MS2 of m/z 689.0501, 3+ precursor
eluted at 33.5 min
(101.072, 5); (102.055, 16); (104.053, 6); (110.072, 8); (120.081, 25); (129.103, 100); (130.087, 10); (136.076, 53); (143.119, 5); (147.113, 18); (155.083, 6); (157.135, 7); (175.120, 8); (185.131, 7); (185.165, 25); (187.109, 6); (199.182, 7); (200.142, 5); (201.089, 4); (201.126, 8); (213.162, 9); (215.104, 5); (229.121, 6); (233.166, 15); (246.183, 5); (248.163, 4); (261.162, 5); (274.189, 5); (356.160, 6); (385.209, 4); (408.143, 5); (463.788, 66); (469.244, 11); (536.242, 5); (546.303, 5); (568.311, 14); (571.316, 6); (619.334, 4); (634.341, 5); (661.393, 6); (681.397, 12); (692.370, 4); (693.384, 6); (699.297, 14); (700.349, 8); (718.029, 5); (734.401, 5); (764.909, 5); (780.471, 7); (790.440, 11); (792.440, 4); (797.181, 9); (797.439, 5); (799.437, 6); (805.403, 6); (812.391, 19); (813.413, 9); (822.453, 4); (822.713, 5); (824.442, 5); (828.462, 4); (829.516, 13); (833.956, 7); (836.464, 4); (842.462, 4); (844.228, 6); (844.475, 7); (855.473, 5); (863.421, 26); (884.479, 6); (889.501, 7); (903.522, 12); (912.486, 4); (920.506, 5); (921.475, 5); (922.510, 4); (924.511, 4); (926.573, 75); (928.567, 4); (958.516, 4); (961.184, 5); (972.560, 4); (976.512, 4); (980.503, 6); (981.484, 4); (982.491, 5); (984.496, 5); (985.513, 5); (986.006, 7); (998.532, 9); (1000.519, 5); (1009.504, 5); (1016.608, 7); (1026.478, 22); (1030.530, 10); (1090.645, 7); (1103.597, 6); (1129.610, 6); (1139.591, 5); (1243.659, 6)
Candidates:
  DVIKDEYYIPGSNIVIVK (secure, 99%)
Mods: none
Calculated mass: 2064.1143 Da
Error: +6.9 ppm
Bond coverage: 9 of 17
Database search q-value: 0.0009
Protein's organism: Methanococcus maripaludis
Measured neutral mass: 2064.128 Da
Explained peaks:
m/z 147.113: y1+
m/z 246.183: y2+
m/z 829.516: y8+
m/z 926.573: y9+
m/z 463.788: y9++
m/z 215.104: b2+
m/z 571.316: b5+
m/z 700.349: b6+
m/z 863.421: b7+
m/z 1026.478: b8+
m/z 129.103: y1-H2O+
m/z 130.087: y1-NH3+
m/z 187.109: a2+
m/z 356.160: int(PGSN)
m/z 408.143: int(DEY)
m/z 469.244: int(PGSNI)
m/z 568.311: int(PGSNIV)
m/z 102.055: E immonium
m/z 136.076: Y immonium

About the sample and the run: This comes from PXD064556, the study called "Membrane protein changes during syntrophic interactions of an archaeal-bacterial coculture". Species listed for the study: Nitratidesulfovibrio vulgaris str. Hildenborough and Methanococcus maripaludis S2. Enzyme: trypsin. Fragmentation was carried out by HCD, with Orbitrap Exploris 480 as the instrument.